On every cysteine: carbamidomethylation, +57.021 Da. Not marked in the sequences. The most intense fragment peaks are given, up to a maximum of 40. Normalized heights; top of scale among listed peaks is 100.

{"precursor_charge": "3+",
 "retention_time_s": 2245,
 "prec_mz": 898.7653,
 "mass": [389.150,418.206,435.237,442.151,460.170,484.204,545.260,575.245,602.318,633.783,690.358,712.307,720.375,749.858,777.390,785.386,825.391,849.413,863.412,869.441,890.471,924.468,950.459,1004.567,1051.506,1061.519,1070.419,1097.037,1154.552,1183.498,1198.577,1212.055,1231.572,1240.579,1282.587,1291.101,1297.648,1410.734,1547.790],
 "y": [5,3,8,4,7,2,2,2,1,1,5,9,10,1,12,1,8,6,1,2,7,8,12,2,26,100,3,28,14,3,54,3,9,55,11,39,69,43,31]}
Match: ITGDDAPGETW[Trp->Kynurenin]HIVFTTEGEVPYR, 90%
Monoisotopic mass: 2693.2609 Da
Matched intensity: 88%
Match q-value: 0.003
Measured neutral mass: 2693.274 Da
Peaks accounted for: y3 +PYR = 435.237 | y6 +GEV = 720.375 | y7 +E = 849.413 | y8 +T = 950.459 | y9 +T = 1051.506 | y10 +F = 1198.577 | y11 +V = 1297.648 | y12 +I = 1410.734 | y13 +H = 1547.790 | y14^2 +W[Trp->Kynurenin] = 869.441 | y18^2 = 1061.519 | y19^2 +A = 1097.037 | y20^2 +D = 1154.552 | y21^2 +D = 1212.055 | y22^2 +G = 1240.579 | y23^2 +T = 1291.101 | y3-NH3 = 418.206 | y22-H2O^2 = 1231.572 | y23-NH3^2 = 1282.587 | b5-H2O = 484.204 | int(PGETW[Trp->Kynurenin]) = 575.245 | int(PGETW[Trp->Kynurenin]H) = 712.307

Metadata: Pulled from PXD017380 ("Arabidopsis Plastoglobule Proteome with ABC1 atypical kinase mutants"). Sample organism: Arabidopsis thaliana. Proteolysis was carried out with trypsin. MS/MS acquired on Q Exactive.